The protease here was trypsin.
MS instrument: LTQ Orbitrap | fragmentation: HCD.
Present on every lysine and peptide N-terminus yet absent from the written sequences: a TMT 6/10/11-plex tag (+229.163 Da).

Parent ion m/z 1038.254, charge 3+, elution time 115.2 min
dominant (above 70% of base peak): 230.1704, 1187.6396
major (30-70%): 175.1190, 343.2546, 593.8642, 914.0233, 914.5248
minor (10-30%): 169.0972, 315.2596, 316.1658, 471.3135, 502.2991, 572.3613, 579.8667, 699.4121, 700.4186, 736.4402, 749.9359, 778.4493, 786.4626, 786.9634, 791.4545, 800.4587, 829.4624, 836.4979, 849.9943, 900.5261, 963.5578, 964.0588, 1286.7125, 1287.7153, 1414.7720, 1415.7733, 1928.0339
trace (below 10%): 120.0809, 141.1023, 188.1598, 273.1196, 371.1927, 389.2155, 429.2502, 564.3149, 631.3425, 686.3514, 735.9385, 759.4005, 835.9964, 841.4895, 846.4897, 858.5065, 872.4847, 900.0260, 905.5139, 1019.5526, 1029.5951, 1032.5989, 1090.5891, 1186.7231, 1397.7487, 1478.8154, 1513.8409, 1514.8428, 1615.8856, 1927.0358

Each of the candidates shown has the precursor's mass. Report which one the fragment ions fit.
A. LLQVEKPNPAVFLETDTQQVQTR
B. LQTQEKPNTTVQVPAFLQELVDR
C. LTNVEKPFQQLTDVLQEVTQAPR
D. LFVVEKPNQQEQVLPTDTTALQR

Option B, LQTQEKPNTTVQVPAFLQELVDR.

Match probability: 99%
Identified fragments:
175.12  y1
389.22  y3
502.30  y4
631.34  y5
759.40  y6
872.48  y7
1019.55  y8
1090.59  y9
1187.64  y10
1286.71  y11
1414.77  y12
1513.84  y13
1927.04  y17
343.25  b1
471.31  b2
572.36  b3
700.42  b4
829.46  b5
1186.72  b6
593.86  b6++
699.41  b8++
749.94  b9++
800.46  b10++
849.99  b11++
914.02  b12++
963.56  b13++
273.12  y2-NH3
1397.75  y12-NH3
791.45  b10-H2O++
905.51  b12-NH3++
315.26  a1
141.10  internal PA-CO
169.10  internal PA
316.17  internal PAF
371.19  internal LQE
429.25  internal PAFL
686.35  internal PAFLQE
120.08  F immonium
230.17  whole tag
914.52  b12++ iso1
964.06  b13++ iso1
1287.72  y11 iso1
1415.77  y12 iso1
1514.84  y13 iso1
1928.03  y17 iso1